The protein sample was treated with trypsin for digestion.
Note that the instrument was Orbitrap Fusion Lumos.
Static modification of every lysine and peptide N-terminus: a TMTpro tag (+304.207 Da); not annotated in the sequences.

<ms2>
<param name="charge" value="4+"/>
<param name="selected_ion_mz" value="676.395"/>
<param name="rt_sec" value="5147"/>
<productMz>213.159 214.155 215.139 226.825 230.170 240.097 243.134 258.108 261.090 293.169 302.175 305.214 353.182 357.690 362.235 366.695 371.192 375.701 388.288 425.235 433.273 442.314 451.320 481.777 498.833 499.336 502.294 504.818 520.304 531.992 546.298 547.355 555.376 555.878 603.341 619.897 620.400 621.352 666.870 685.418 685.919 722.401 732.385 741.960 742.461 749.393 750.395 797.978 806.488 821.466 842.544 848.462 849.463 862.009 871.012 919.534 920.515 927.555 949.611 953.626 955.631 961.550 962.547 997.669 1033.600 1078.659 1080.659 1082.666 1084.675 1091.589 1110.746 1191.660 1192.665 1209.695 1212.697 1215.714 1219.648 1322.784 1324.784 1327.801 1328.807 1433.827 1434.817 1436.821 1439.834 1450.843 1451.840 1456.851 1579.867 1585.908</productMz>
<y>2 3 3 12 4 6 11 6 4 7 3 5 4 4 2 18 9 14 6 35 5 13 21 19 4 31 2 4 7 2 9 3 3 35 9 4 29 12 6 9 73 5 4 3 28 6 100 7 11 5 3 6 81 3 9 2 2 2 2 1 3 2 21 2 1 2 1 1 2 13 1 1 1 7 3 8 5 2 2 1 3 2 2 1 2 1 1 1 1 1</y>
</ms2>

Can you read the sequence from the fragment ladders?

Charge 4+ and m/z 676.395 put the neutral mass of the precursor at 2701.551 Da.

y ladder, starting at 19.018 for water plus a proton, read from the C-terminus:
y1 451.320: +432.302 = K(+304.21)
y3 997.669: +546.349 = a gap (could be K(+304.21) + N, in either order)
y4 1110.746: +113.077 = L/I
Intact peptide (MH+) less the final y ion: 1591.81 = unidentified residues

b ladder (N-terminus first), start = proton (1.007):
b1 362.235: +361.228 = G with the terminal +304.21
b2 433.273: +71.038 = A
b3 520.304: +87.031 = S
b4 621.352: +101.048 = T
b5 750.395: +129.043 = E
b6 849.463: +99.068 = V
b7 962.547: +113.084 = L/I
b8 1091.589: +129.042 = E
b9 1219.648: +128.059 = Q

Joining the ladders at b 1219.648 and y 1110.746: 373.17 = unidentified residues

These singly charged ions give only part of the sequence: GASTEVLEQ[gap 373.17]L[gap 546.349]K. Each L may be isoleucine.

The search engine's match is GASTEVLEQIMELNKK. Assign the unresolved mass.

Gap 373.17 -> IME (373.167)
Gap 546.349 -> NK[TMTpro] (546.345)
Peptide mass: 2701.551 Da (calculated).

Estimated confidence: very high
Fragment matches:
  451.32 y1
  442.31 y2 2+
  997.67 y3
  499.34 y3 2+
  1110.75 y4
  555.88 y4 2+
  620.40 y5 2+
  685.92 y6 2+
  742.46 y7 2+
  806.49 y8 2+
  871.01 y9 2+
  927.56 y10 2+
  362.24 b1
  433.27 b2
  520.30 b3
  621.35 b4
  750.40 b5
  849.46 b6
  962.55 b7
  1091.59 b8
  1219.65 b9
  797.98 y8-NH3 2+
  862.01 y9-H2O 2+
  502.29 b3-H2O
  603.34 b4-H2O
  732.39 b5-H2O
  722.40 a5
  821.47 a6
  1191.66 a9
  213.16 int VL
  215.14 int LE-CO
  240.10 int EQ-H2O
  243.13 int LE
  258.11 int EQ
  261.09 int ME
  353.18 int LEQ-H2O
  371.19 int LEQ
  547.36 int NK
  305.21 whole tag
  1192.67 a9 isotope